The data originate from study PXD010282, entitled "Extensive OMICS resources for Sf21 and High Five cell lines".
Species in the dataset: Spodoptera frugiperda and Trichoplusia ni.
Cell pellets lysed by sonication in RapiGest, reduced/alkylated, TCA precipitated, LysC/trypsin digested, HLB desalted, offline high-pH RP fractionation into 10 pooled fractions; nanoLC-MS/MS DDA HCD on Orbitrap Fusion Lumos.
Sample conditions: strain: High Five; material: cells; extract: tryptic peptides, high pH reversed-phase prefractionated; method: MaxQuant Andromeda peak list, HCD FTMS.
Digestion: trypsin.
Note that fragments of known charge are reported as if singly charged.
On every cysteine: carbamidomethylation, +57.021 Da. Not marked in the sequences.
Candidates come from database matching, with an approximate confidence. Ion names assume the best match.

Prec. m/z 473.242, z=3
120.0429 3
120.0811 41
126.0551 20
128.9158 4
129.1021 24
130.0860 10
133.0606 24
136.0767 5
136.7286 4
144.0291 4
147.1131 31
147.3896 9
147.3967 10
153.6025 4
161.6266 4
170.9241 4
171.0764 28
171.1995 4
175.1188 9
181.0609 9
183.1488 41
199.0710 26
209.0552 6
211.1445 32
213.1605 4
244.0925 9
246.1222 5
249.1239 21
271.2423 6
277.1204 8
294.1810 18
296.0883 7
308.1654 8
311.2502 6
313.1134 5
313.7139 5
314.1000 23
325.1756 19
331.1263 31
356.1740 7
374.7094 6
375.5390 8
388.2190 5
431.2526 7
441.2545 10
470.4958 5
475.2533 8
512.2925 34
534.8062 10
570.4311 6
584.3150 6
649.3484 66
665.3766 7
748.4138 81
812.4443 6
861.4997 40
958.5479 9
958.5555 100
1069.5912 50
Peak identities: 147.1131 is y1, 294.1810 is y2, 441.2545 is y3, 512.2925 is y4, 649.3484 is y5, 325.1756 is y5(2+), 748.4138 is y6, 374.7094 is y6(2+), 861.4997 is y7, 431.2526 is y7(2+), 958.5479 is y8, 129.1021 is y1-18, 130.0860 is y1-17, 1069.5912 is y9-17, 199.0710 is b2-18, 314.1000 is b3-18, 183.1488 is int. PL-28, 211.1445 is int. PL, 213.1605 is int. LV, 244.0925 is int. DQ, 313.1134 is int. SDQ-18, 331.1263 is int. SDQ, 356.1740 is int. HAF, 665.3766 is int. PLVHAF, 120.0811 is immonium F
Proposed sequence: ESDQPLVHAFFK
Confidence: 0.99
Runners-up: nothing close
Theoretical neutral mass: 1416.7038 Da; Intensity explained: 63%; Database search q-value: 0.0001; Protein's organism: Trichoplusia ni; Neutral mass: 1416.704 Da; Residues whose order the peaks leave open: E1-Q4